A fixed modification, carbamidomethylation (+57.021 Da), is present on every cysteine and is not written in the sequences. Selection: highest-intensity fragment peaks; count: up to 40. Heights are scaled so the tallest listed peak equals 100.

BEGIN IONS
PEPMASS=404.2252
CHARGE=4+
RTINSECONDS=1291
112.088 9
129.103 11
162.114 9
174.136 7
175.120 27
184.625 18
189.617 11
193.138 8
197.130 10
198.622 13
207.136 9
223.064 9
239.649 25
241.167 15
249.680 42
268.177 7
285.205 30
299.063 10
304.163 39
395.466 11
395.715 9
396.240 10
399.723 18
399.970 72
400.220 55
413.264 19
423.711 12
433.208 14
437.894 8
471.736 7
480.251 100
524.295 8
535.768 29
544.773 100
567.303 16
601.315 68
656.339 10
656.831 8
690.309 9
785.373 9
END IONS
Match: RKQLELRQEEER
Estimated confidence: 99%
Next best: nothing close
Monoisotopic mass: 1612.8645 Da
Error: +4.4 ppm
Share of listed intensity explained: 74%
Species: Homo sapiens
Precursor neutral mass: 1612.872 Da
Marked peaks:
- y(8)++, 544.773
- y(7)++, 480.251
- p-NH3++++, 399.970
- y(9)++, 601.315
- p-NH3++++ M+1, 400.220
- y(2), 304.163
- b(2), 285.205
- y(8)-H2O++, 535.768
- y(1), 175.120
- b(3), 413.264
- p-H2O++++, 399.723
- y(3), 433.208
- b(3)-NH3++, 198.622
- y(6)++, 423.711
- b(3)-NH3, 396.240
- y(10)-H2O++, 656.339
- imm R-NH3, 112.088
- y(5), 690.309
- b(3)++, 207.136
- y(10)-NH3++, 656.831
- b(2)-NH3, 268.177
- y(7)-NH3++, 471.736

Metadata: Sample organism: Homo sapiens. enzyme=trypsin. Dissociation method: HCD.